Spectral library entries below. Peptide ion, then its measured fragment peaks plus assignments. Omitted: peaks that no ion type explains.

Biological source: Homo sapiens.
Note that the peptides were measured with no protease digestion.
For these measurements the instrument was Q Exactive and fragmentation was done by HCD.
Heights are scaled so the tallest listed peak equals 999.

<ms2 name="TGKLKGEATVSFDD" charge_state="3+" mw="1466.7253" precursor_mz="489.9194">
<masses>159.078 231.063 249.074 400.258 443.755 484.286 527.802 536.808 785.457 886.506 985.580</masses>
<heights>374 275 999 234 213 606 365 353 246 299 224</heights>
<ion>"b2" "y2-H2O" "y2" "b4" "b9++" "b10-H2O++" "b11-H2O++" "b11++" "b8" "b9" "b10"</ion>
</ms2>
How sure: secure, 99%

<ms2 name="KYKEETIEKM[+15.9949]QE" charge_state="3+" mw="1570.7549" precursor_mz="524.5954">
<masses>187.145 215.141 240.136 258.110 258.147 259.094 292.168 381.198 381.690 390.203 406.131 423.157 446.745 487.255 503.263 511.267 518.921 531.296 551.254 616.298 662.284 663.273 678.352 680.297 690.343 713.830 722.342 729.384 761.389 762.379 776.351 779.400 793.383 892.489 894.431 1021.529</masses>
<heights>309 157 256 224 147 256 299 232 241 257 147 330 127 194 394 186 478 134 447 417 297 274 216 999 171 173 215 152 272 244 137 503 362 128 147 191</heights>
<ion>"int(TI-CO)" "int(TI)" "int(KE-H2O)" "y2-H2O" "int(KE)" "y2-NH3" "b2" "b6-H2O++" "b6-NH3++" "b6++" "y3-NH3" "y3" "b7++" "y4-CH4SO" "prec-CH4SO+++" "b8++" "prec-NH3+++" "b4-H2O" "y4" "y5-CH4SO" "y5-H2O" "y5-NH3" "b5" "y5" "y11-CH4SO++" "y11-NH3++" "y11++" "y6-CH4SO" "b6-H2O" "b6-NH3" "y6-NH3" "b6" "y6" "b7" "y7" "b8"</ion>
</ms2>
How sure: secure, 99%